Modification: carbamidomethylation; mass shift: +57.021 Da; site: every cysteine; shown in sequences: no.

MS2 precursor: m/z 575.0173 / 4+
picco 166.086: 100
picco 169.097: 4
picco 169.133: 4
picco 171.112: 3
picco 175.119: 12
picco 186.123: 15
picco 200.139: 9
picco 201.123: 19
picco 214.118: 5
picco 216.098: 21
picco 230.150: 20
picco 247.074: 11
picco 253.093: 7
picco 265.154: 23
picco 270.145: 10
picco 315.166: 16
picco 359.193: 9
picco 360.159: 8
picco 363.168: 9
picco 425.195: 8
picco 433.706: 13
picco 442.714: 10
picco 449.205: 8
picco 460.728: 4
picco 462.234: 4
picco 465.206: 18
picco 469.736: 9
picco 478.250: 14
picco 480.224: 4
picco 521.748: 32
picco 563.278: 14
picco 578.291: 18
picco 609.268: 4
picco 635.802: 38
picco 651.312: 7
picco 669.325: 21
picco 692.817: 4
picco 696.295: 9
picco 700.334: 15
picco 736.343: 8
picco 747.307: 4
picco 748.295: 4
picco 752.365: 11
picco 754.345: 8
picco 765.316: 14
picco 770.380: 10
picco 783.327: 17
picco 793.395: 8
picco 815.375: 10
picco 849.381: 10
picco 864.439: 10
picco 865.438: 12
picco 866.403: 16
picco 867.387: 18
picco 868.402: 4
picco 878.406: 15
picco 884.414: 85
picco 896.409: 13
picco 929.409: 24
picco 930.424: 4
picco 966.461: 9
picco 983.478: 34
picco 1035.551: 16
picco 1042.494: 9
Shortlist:
* NLDHESSLMDIINDHSSVDR | 99%
Modifications: none | Formula: C93H149N29O37S | Precursor mass error: +0.5 ppm | Cleavages seen: 13 of 19 | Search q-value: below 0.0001 | Measured neutral mass: 2296.040 Da | Order taken from the database: N1-H4, S16-D19
Fragment matches:
175.119  y1
200.139  a2
315.166  a3
360.159  int. LMD
465.206  y8 2+
480.224  b4
521.748  y9 2+
563.278  y5
578.291  y10 2+
609.268  b5
635.802  y11 2+
692.817  y12-NH3 2+
696.295  b6
700.334  y6
765.316  b7-H2O
783.327  b7
815.375  y7
878.406  b8-H2O
896.409  b8
929.409  y8
1042.494  y9
Probably mixed in: TKEYFTNVF [z=2] - y1 166.086, b2 230.150, y2 265.154, b3 359.193, b5 669.325, b7 884.414, b8 983.478

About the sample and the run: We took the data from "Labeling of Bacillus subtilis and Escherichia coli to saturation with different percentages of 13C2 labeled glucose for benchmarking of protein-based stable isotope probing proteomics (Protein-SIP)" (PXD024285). The study covers Escherichia coli and Bacillus subtilis subsp. subtilis 6051-HGW. Sample conditions: strain: ATCC 6051; material: cells; medium: Bacillus minimal medium with glucose; treatment: glucose-2-13C labeling; dose: 0% 13C2 glucose (natural abundance). The protease used was trypsin. Instrument and fragmentation method: Q Exactive Plus, HCD.